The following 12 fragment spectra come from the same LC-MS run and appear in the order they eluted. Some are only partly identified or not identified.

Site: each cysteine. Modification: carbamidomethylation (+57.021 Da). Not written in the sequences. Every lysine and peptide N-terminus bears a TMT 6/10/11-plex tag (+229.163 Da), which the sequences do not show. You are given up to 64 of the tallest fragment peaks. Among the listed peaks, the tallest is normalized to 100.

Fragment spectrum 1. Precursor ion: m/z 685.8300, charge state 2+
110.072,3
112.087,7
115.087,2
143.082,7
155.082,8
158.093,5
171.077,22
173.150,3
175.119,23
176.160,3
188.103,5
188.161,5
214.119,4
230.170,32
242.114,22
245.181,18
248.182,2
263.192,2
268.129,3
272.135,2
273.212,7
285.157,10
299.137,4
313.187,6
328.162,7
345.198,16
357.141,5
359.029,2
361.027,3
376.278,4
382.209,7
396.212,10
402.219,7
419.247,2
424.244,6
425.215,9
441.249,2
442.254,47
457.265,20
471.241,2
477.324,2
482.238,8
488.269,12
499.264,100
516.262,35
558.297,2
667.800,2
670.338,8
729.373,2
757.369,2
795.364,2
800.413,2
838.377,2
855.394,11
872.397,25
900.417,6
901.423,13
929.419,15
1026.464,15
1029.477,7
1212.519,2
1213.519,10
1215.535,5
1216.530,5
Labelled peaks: y(1)+ +R (175.12), y(5)+ (499.26), y(9)+ (855.39), b(1)+ +D (345.20), b(2)+ +G (402.22), b(3)+ +N (516.26), b(5)+ +PG (670.34), b(6)+ +S (757.37), b(7)+ +D (872.40), b(8)+ +G (929.42), b(9)+ +P (1026.46), y(1)-NH3+ (158.09), y(3)-NH3+ (328.16), y(4)-NH3+ (425.22), y(5)-NH3+ (482.24), y(6)-NH3++ (299.14), y(9)-NH3+ (838.38), a(3)+ (488.27), a(6)+ (729.37), a(8)+ (901.42), P(+15.99)G-CO internal (143.08), PG internal (155.08), P(+15.99)G internal (171.08), PGS internal (242.11), GPP(+15.99) internal (268.13), PGSD internal (357.14), R-NH3 immonium (112.09), cleaved tag (230.17)
Best hit: DGNPGSDGPP(+15.99)GR
Estimated confidence: 0.75
Other possibilities: none of these (0.25)

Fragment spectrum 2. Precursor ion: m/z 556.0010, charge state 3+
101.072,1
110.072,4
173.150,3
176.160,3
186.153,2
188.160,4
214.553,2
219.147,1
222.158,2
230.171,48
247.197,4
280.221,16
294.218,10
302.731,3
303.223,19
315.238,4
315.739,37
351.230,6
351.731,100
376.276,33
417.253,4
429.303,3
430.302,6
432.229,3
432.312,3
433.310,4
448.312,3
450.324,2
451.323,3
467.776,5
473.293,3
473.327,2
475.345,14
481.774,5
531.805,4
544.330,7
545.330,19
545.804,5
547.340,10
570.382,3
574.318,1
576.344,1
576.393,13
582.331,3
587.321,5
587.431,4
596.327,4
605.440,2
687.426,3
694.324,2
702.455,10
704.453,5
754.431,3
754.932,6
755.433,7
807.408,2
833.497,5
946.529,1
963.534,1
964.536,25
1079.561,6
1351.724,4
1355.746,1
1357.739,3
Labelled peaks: y(1)+ +K (376.28), y(2)+ +V (475.35), y(3)+ +T (576.39), y(4)+ +Q (704.45), y(6)+ +ME (964.54), y(7)+ +N(+0.98) (1079.56), b(1)+ +K (587.43), b(1)++ (294.22), b(2)+ +N(+0.98) (702.46), b(2)++ (351.73), b(3)+ +M (833.50), b(3)++ (417.25), b(4)++ +E (481.77), b(5)++ +Q (545.80), b(6)++ +T (596.33), y(4)-NH3+ (687.43), y(6)-H2O+ (946.53), b(6)-H2O++ (587.32), Q immonium (101.07), cleaved tag (230.17)
Best hit: KN(+0.98)MEQTVK
Estimated confidence: 0.99

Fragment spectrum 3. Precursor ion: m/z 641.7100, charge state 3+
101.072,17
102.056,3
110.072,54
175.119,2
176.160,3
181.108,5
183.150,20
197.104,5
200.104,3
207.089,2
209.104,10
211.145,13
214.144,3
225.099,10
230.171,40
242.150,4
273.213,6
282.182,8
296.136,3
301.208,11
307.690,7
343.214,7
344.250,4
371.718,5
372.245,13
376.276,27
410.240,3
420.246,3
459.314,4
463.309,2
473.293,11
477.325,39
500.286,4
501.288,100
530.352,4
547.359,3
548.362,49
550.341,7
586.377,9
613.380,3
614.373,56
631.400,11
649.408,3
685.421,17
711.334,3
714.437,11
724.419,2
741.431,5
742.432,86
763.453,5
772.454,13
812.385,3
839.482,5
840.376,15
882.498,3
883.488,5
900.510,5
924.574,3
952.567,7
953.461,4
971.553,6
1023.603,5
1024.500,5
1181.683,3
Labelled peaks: y(1)+ +K (376.28), y(2)+ +T (477.33), y(3)+ +A (548.36), y(4)+ +H (685.42), y(4)++ (343.21), y(5)+ +S (772.45), y(6)+ +Q (900.51), y(7)+ +A (971.55), y(9)+ +PL (1181.68), b(1)+ +A (301.21), b(2)+ +A (372.25), b(3)+ +E (501.29), b(4)+ +I (614.37), b(5)+ +Q (742.43), b(6)+ +P (839.48), b(7)+ +L (952.57), b(8)+ +A (1023.60), y(2)-H2O+ (459.31), y(3)-H2O+ (530.35), y(6)-H2O+ (882.50), y(6)-NH3+ (883.49), b(5)-H2O+ (724.42), a(1)+ (273.21), a(2)+ (344.25), a(3)+ (473.29), a(4)+ (586.38), a(5)+ (714.44), a(7)+ (924.57), HA-CO internal (181.11), PL-CO internal (183.15), SH-CO internal (197.10), AQ internal (200.10), SH-H2O internal (207.09), HA internal (209.10), PL internal (211.15), SH internal (225.10), IQ internal (242.15), PLA internal (282.18), SHA internal (296.14), QPLA internal (410.24), Q immonium (101.07), E immonium (102.06), H immonium (110.07), cleaved tag (230.17)
Best hit: AAEIQPLAQSHATK
Estimated confidence: 0.99

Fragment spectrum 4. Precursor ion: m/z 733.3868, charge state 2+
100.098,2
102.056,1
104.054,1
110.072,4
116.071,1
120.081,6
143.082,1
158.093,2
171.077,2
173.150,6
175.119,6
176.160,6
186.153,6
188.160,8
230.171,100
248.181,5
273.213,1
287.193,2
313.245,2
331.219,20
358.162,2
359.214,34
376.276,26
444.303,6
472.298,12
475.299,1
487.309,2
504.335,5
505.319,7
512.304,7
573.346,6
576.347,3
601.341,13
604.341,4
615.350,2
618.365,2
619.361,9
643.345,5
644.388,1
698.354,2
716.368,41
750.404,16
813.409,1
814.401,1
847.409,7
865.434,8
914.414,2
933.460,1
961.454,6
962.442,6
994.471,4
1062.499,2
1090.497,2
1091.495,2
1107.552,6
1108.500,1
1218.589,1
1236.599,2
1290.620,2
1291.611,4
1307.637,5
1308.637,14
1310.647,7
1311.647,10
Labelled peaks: y(1)+ +K (376.28), y(2)+ +Q(+0.98) (505.32), y(3)+ +N (619.36), y(4)+ +M (750.40), y(5)+ +D (865.43), y(6)+ +E (994.47), y(7)+ +L (1107.55), b(1)+ +E (359.21), b(2)+ +L (472.30), b(3)+ +E (601.34), b(4)+ +D (716.37), b(5)+ +M (847.41), b(6)+ +N (961.45), b(7)+ +Q(+0.98) (1090.50), y(2)-H2O+ (487.31), b(4)-H2O+ (698.35), a(1)+ (331.22), a(2)+ (444.30), a(3)+ (573.35), a(6)+ (933.46), a(7)+ (1062.50), LED internal (358.16), E immonium (102.06), M immonium (104.05), cleaved tag (230.17), b(7)+ 13C (1091.50)
Best hit: ELEDMNQ(+0.98)K
Estimated confidence: 0.65
Other possibilities: ELEDMN(+0.98)QK (0.35)
Localization is not certain.

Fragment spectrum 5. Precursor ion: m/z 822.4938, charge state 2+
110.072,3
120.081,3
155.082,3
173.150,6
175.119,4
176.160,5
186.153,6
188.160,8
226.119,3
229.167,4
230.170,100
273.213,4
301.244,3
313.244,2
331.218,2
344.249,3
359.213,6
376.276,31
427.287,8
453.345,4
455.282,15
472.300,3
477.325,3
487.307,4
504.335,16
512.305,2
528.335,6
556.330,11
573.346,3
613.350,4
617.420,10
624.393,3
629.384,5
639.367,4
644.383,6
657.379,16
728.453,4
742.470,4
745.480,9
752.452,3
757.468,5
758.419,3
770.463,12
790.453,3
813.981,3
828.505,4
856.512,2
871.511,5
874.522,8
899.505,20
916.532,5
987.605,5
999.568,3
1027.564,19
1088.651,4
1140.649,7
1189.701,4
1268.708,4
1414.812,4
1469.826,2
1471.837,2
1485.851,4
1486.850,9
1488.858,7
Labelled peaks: y(1)+ +K (376.28), y(2)+ +Q (504.34), y(3)+ +L (617.42), y(4)+ +Q (745.48), y(5)+ +E (874.52), y(6)+ +L (987.61), y(7)+ +T (1088.65), y(8)+ +T (1189.70), b(2)+ +PQ (455.28), b(3)+ +T (556.33), b(4)+ +T (657.38), b(5)+ +L (770.46), b(6)+ +E (899.51), b(7)+ +Q (1027.56), b(8)+ +L (1140.65), b(9)+ +Q (1268.71), y(2)-NH3+ (487.31), y(4)-NH3+ (728.45), y(5)-H2O+ (856.51), b(4)-H2O+ (639.37), b(5)-H2O+ (752.45), a(2)+ (427.29), a(3)+ (528.34), a(4)+ (629.38), a(5)+ (742.47), a(6)+ (871.51), a(7)+ (999.57), precursor-NH3++ (813.98), cleaved tag (230.17)
Best hit: PQTTLEQLQK
Estimated confidence: 0.99

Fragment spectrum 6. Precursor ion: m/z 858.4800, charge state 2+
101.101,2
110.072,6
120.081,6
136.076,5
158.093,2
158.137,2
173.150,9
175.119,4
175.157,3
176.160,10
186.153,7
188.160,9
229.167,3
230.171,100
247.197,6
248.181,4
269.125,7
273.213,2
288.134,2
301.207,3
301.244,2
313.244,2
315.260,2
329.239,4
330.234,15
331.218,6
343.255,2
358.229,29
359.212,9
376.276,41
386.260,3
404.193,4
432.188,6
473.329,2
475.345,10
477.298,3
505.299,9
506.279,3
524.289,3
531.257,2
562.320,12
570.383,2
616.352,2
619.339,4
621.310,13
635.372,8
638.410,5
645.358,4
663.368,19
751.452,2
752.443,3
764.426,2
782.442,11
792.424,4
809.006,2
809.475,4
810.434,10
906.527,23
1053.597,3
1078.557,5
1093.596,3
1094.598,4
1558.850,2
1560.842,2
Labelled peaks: y(1)+ +K (376.28), y(2)+ +V (475.35), y(3)+ +Y (638.41), y(5)+ +GN (809.48), y(6)+ +P (906.53), y(7)+ +F (1053.60), b(1)+ +Q (358.23), b(2)+ +F (505.30), b(3)+ +G (562.32), b(4)+ +T (663.37), b(5)+ +F (810.43), b(8)+ +PGN (1078.56), b(4)-H2O+ (645.36), b(5)-H2O+ (792.42), a(1)+ (330.23), a(4)+ (635.37), a(5)+ (782.44), PGN internal (269.13), PGNY internal (432.19), PGNYV internal (531.26), F immonium (120.08), Y immonium (136.08), cleaved tag (230.17)
Best hit: QFGTFPGNYVK
Estimated confidence: 0.99

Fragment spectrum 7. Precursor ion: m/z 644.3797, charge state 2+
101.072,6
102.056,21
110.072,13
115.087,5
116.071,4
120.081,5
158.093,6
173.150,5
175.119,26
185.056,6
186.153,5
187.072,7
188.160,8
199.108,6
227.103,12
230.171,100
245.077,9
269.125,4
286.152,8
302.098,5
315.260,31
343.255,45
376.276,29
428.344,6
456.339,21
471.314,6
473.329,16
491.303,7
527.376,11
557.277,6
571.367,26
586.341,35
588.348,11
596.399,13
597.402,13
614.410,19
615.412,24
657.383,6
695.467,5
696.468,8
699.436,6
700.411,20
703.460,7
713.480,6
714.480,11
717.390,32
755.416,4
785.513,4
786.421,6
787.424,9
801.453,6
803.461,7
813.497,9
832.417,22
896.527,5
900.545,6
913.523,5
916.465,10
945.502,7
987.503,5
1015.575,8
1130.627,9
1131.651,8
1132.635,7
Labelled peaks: y(1)+ +R (175.12), y(5)+ (588.35), y(6)+ +E (717.39), y(7)+ +N(+0.98) (832.42), y(8)+ +I (945.50), b(1)+ +L (343.26), b(2)+ +I (456.34), b(3)+ +N(+0.98) (571.37), b(4)+ +E (700.41), b(5)+ +L (813.50), y(1)-NH3+ (158.09), y(2)-NH3+ (286.15), b(6)-H2O+ (896.53), a(1)+ (315.26), a(2)+ (428.34), Q immonium (101.07), E immonium (102.06), cleaved tag (230.17)
Best hit: LIN(+0.98)ELTAQR
Estimated confidence: 0.99

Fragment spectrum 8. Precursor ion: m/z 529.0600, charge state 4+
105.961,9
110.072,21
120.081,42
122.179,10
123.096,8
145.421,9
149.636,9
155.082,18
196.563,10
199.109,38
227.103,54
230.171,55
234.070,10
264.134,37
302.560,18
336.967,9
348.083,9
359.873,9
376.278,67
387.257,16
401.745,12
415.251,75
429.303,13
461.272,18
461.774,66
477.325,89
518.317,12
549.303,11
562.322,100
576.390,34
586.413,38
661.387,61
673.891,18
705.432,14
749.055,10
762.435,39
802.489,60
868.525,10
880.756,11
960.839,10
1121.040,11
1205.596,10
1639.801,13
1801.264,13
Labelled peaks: y(1)+ +K (376.28), y(2)+ +T (477.33), y(3)+ +V (576.39), y(4)+ +E (705.43), y(5)+ +P (802.49), y(5)++ (401.75), b(2)+ +NA (415.25), b(3)+ +F (562.32), b(4)+ +V (661.39), b(5)+ +T (762.44), a(2)+ (387.26), PG internal (155.08), TP internal (199.11), PE internal (227.10), PGPPSI internal (549.30), F immonium (120.08), cleaved tag (230.17)
Best hit: NAFVTPGPPSIPEVTK isolated at M+1
Estimated confidence: 0.99

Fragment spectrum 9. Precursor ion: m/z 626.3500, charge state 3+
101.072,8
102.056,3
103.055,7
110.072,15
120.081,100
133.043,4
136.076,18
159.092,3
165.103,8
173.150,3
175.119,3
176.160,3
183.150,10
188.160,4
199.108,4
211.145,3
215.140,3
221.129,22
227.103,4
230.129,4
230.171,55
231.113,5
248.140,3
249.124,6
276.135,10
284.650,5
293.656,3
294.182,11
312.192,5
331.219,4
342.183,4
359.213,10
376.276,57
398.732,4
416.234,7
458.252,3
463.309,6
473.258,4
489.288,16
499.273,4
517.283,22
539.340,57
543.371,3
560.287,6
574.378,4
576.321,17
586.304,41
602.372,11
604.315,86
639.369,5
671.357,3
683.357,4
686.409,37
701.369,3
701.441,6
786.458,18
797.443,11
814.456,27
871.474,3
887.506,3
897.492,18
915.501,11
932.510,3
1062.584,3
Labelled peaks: y(1)+ +K (376.28), y(2)+ +Y (539.34), y(3)+ +F (686.41), b(1)+ +E (359.21), b(2)+ +G (416.23), b(3)+ +T (517.28), b(4)+ +S (604.32), b(5)+ +P (701.37), b(6)+ +I (814.46), b(7)+ +T (915.50), y(4)-NH3+ (797.44), b(3)-H2O+ (499.27), b(4)-H2O+ (586.30), b(5)-H2O+ (683.36), b(7)-H2O+ (897.49), a(1)+ (331.22), a(3)+ (489.29), a(4)+ (576.32), a(6)+ (786.46), a(7)+ (887.51), PI-CO internal (183.15), PI internal (211.15), IT internal (215.14), TF-CO internal (221.13), TF-H2O internal (231.11), FQ-CO internal (248.14), TF internal (249.12), FQ internal (276.14), PIT-H2O internal (294.18), PIT internal (312.19), Q immonium (101.07), E immonium (102.06), F immonium (120.08), Y immonium (136.08), cleaved tag (230.17)
Best hit: EGTSPITFQFYK isolated at M+1
Estimated confidence: 0.99

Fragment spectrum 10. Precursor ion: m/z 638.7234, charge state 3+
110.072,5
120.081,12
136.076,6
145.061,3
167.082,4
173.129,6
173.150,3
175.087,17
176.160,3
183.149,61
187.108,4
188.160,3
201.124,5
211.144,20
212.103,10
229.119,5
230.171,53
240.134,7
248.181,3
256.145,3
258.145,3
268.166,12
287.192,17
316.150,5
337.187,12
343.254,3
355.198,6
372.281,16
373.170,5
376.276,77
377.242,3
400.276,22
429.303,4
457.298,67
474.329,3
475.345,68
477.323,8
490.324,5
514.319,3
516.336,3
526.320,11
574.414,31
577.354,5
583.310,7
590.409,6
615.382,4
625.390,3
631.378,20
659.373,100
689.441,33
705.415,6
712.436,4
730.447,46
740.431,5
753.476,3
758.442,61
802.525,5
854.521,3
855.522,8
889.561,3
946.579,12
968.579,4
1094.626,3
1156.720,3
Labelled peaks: y(1)+ +K (376.28), y(2)+ +V (475.35), y(3)+ +V (574.41), y(4)+ +D (689.44), y(5)+ +L (802.53), y(6)+ +S (889.56), y(7)+ +G (946.58), y(9)+ +PI (1156.72), b(1)+ +G (287.19), b(2)+ +I (400.28), b(3)+ +G (457.30), b(4)+ +W(+15.99) (659.37), b(5)+ +V (758.44), b(7)+ +PI (968.58), b(5)-H2O+ (740.43), b(9)-H2O+ (1094.63), a(2)+ (372.28), a(3)+ (429.30), a(4)+ (631.38), a(5)+ (730.45), GS internal (145.06), SL-CO internal (173.13), PI-CO internal (183.15), SL internal (201.12), PI internal (211.14), LD internal (229.12), IGS-H2O internal (240.13), IGS internal (258.15), PIG internal (268.17), SLD internal (316.15), PIGS internal (355.20), GSLD internal (373.17), PIGSLD internal (583.31), cleaved tag (230.17)
Best hit: GIGW(+15.99)VPIGSLDVVK
Estimated confidence: 0.90

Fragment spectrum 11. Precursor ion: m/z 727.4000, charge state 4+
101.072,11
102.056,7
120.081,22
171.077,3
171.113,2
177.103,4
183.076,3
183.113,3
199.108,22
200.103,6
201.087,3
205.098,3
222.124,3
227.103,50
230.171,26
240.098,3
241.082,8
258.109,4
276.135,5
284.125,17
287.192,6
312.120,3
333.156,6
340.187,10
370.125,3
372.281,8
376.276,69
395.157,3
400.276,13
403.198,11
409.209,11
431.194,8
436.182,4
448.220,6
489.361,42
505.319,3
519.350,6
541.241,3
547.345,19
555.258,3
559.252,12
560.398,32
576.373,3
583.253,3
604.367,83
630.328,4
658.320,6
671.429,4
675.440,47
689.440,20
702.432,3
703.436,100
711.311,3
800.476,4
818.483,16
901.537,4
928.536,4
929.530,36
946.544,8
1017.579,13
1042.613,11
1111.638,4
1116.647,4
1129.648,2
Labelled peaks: y(1)+ +K (376.28), y(2)+ +L (489.36), y(3)+ +A (560.40), y(4)+ +E (689.44), y(5)+ +E (818.48), y(6)+ +Q (946.54), y(7)+ +A (1017.58), y(8)+ +V (1116.65), b(1)+ +G (287.19), b(2)+ +L (400.28), b(3)+ +F (547.35), b(4)+ +G (604.37), b(5)+ +V (703.44), b(7)+ +PE (929.53), b(8)+ +L (1042.61), b(9)+ +S (1129.65), y(4)-H2O+ (671.43), y(6)-H2O+ (928.54), b(9)-H2O+ (1111.64), a(2)+ (372.28), a(3)+ (519.35), a(4)+ (576.37), a(5)+ (675.44), a(7)+ (901.54), VA internal (171.11), FG-CO internal (177.10), EA-H2O internal (183.08), TP internal (199.11), AQ internal (200.10), EA internal (201.09), FG internal (205.10), PE internal (227.10), QE-H2O internal (240.10), QE internal (258.11), PEG internal (284.13), PEL internal (340.19), PEGF internal (431.19), Q immonium (101.07), E immonium (102.06), F immonium (120.08), cleaved tag (230.17)
Best hit: GLFGVPELSTPEGFQ(+0.98)VAQEEALK isolated at M+1
Estimated confidence: 0.50
Other possibilities: GLFGVPELSTPEGFQVAQEEALK isolated at M+2 (0.40)
The 1 Da shift has two readings: isotope or deamidation.

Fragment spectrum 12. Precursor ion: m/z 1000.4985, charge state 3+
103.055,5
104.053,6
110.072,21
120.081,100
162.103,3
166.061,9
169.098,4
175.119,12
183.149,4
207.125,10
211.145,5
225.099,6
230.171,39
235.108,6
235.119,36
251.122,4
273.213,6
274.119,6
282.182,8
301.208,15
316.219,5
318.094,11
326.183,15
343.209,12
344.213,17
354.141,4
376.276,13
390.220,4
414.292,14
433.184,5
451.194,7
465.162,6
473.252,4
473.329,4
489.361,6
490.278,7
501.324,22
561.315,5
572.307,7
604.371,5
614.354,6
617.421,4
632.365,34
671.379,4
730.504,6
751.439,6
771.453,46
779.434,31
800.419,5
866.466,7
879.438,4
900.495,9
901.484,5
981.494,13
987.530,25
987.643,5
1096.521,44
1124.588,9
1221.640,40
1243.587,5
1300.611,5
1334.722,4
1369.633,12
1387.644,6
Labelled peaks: y(1)+ +R (175.12), y(3)+ +PA (343.21), y(4)+ +F (490.28), y(5)+ +A (561.32), y(7)+ +PL (771.45), y(8)+ +E (900.50), y(9)+ +S (987.53), y(10)+ +H (1124.59), y(11)+ +P (1221.64), y(12)+ +L (1334.72), b(1)+ +A (301.21), b(2)+ +L (414.29), b(3)+ +S (501.32), b(4)+ +M (632.37), b(5)+ +F (779.43), b(6)+ +S (866.47), b(7)+ +D (981.49), b(8)+ +D (1096.52), b(9)+ +F (1243.59), b(10)+ +G (1300.61), b(11)+ +S (1387.64), y(3)-NH3+ (326.18), y(4)-NH3+ (473.25), b(4)-H2O+ (614.35), b(11)-H2O+ (1369.63), a(1)+ (273.21), a(3)+ (473.33), a(4)+ (604.37), a(5)+ (751.44), PA internal (169.10), LP-CO internal (183.15), PH-CO internal (207.13), LP internal (211.15), HS internal (225.10), FS internal (235.11), PH internal (235.12), PLA internal (282.18), SDD internal (318.09), HSE internal (354.14), PHSE internal (451.19), FSDD internal (465.16), M immonium (104.05), H immonium (110.07), F immonium (120.08), cleaved tag (230.17)
Best hit: ALSMFSDDFGSFMLPHSEPLAFPAR
Estimated confidence: 0.99

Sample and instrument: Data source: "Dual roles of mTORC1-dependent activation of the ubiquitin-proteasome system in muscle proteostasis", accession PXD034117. Sampled organism(s): Mus musculus. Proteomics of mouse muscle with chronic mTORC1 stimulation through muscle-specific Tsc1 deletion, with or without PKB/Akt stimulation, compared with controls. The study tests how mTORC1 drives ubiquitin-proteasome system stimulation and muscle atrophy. Sample details: material: skeletal muscle. Digestion enzyme: trypsin. Measurements were performed with Q Exactive HF as the instrument.